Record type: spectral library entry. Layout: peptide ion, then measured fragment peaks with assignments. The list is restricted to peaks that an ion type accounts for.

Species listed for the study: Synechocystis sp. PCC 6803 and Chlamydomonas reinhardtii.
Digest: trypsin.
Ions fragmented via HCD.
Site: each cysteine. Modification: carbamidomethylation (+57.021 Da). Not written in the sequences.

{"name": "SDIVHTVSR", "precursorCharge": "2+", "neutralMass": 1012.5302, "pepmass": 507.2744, "ions": [[175.119, 8.7, "y1"], [203.066, 17.2, "b2"], [237.134, 14.7, "internal-VH"], [291.161, 17.4, "y5-H2O++"], [300.167, 36.1, "y5++"], [316.149, 38.8, "b3"], [340.694, 11.8, "y6-H2O++"], [349.700, 13.7, "y6++"], [462.265, 36.3, "y4"], [581.316, 8.7, "y5-H2O"], [599.325, 100.0, "y5"], [698.395, 50.8, "y6"], [811.472, 9.3, "y7"]]}
Confidence: 99%